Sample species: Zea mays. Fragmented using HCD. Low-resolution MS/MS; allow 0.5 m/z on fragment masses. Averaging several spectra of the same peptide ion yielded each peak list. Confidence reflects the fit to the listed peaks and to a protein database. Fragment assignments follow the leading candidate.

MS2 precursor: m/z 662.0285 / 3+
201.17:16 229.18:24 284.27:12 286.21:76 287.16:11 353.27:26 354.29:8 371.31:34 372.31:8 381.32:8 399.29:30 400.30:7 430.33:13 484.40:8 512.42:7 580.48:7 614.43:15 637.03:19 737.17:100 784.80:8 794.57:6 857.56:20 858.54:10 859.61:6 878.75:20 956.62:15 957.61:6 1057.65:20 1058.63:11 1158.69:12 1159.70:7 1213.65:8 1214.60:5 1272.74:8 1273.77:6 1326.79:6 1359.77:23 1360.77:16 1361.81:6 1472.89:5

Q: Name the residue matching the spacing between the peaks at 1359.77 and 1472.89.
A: Gap 113.12: leucine or isoleucine (L/I), residue mass 113.08.

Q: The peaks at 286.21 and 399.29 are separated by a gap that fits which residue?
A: The gap comes to 113.08. The residue that fits is leucine or isoleucine (L/I), residue mass 113.08.

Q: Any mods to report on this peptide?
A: No.

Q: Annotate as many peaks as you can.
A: 430.33 is y4+, 614.43 is y6+, 857.56 is y8+, 956.62 is y9+, 1057.65 is y10+, 353.27 is y10+++, 1158.69 is y11+, 1272.74 is y12+, 637.03 is y12++, 1359.77 is y13+, 1472.89 is y14+, 737.17 is y14++, 878.75 is y17++, 229.18 is b2+, 286.21 is b3+, 399.29 is b4+, 512.42 is b5+, 381.32 is b4-H2O+, 201.17 is a2+, 371.31 is a4+, 484.40 is a5+, 400.30 is b4+ M+1, 858.54 is y8+ M+1, 957.61 is y9+ M+1, 1058.63 is y10+ M+1, 1159.70 is y11+ M+1, 1273.77 is y12+ M+1, 1360.77 is y13+ M+1

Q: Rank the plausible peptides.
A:
- LDGLIISNTTVSRPSPADK, probability 99%

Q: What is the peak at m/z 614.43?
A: Ion y6+ is the peak at m/z 614.43: the last 6 residues (PSPADK), charge 1+.